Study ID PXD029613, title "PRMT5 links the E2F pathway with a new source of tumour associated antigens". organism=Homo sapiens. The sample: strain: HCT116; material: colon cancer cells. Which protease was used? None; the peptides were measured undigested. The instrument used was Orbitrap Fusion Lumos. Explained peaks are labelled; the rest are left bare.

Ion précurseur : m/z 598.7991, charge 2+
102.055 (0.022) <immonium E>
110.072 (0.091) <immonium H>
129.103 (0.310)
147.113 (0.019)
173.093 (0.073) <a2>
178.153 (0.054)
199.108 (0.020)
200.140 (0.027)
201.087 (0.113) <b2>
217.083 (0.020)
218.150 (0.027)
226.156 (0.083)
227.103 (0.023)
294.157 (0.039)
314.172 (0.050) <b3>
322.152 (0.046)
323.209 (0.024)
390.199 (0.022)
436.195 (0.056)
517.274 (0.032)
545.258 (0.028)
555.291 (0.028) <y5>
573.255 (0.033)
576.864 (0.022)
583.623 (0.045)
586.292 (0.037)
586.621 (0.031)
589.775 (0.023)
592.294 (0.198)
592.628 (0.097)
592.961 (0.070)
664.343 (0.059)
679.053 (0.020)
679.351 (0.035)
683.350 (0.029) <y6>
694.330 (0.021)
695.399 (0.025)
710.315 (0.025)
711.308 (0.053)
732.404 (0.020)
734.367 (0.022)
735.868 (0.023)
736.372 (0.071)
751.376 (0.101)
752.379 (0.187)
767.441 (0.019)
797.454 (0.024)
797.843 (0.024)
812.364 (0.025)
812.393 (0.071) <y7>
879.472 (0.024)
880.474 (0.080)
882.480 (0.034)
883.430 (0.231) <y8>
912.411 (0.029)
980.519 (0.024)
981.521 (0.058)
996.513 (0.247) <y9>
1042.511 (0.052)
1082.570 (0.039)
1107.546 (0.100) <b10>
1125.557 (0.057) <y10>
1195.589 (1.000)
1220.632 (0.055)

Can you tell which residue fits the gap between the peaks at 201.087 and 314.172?
The gap comes to 113.085. The residue that fits is leucine or isoleucine (L/I), residue mass 113.084.

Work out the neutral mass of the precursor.
The neutral mass is 1195.584 Da, from (m/z − 1.00728) × 2.

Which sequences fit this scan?
#1 AEIAEQAKHEA | 0.99